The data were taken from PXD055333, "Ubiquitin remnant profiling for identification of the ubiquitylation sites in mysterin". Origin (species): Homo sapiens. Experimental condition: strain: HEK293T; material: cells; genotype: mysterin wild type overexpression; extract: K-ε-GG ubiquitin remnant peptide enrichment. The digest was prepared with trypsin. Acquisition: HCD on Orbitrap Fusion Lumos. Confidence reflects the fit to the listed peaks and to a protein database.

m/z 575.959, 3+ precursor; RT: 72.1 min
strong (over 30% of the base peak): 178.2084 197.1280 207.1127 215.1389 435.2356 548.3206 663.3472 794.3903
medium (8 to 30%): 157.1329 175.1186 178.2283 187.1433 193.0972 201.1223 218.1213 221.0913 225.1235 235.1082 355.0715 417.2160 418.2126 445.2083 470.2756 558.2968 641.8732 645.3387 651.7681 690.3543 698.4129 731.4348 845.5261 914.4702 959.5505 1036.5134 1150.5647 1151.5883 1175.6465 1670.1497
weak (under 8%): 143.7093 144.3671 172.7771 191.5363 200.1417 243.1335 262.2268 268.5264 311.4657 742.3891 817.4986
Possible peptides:
1) ELGYLNK[+114.0429]MDLPYR	almost certain
Mods: a diglycine remnant of ubiquitin on K7
Molecular formula: C77H120N20O23S
Matched intensity: 58%
Bond coverage: 8 of 12
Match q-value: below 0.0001
Observed mass: 1724.855 Da
Order taken from the database: E1-L2, G3-L5, P11-Y12
Ion assignments: y_1 (175.1186), internal-GY-CO (193.0972), a_2 (215.1389), y_3^2 (218.1213), internal-GY (221.0913), b_2-H2O (225.1235), b_2 (243.1335), y_3-NH3 (418.2126), y_3 (435.2356), b_4-H2O (445.2083), internal-LNK[+114.0429] (470.2756), y_4 (548.3206), b_5-H2O (558.2968), y_5-H2O (645.3387), y_5 (663.3472), b_6 (690.3543), y_6 (794.3903), b_7-H2O (914.4702), y_7 (1036.5134), y_8 (1150.5647)